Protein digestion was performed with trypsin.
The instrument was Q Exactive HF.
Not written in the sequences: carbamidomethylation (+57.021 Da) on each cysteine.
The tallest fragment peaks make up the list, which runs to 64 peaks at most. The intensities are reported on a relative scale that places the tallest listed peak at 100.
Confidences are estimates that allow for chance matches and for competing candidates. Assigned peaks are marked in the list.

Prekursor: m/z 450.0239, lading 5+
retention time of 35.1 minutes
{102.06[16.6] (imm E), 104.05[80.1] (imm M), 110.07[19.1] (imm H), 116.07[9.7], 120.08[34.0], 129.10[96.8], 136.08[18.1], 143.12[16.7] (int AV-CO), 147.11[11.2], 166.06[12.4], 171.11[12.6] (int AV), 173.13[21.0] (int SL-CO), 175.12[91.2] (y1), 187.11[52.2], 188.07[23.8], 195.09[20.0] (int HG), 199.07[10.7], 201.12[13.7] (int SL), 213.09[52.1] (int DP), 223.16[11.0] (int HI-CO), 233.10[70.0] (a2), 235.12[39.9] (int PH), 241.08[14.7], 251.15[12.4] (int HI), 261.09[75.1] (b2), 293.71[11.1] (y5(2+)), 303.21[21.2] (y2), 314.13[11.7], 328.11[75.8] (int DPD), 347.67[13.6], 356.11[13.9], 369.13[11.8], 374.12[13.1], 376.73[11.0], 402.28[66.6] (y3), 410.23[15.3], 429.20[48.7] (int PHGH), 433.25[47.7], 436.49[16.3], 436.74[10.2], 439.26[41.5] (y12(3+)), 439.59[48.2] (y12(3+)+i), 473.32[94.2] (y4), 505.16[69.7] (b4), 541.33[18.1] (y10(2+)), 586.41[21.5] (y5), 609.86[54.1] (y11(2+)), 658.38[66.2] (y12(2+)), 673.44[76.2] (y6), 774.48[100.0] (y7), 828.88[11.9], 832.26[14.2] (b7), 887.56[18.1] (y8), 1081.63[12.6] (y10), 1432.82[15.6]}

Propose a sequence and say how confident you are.
- MEEDPDDVPHGHITSLAVKR	0.99

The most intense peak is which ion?
Peak at m/z 774.48, assigned y7: the last 7 residues (TSLAVKR), charge 1+.

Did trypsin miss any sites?
Cleavage did not occur after K19; the total is 1.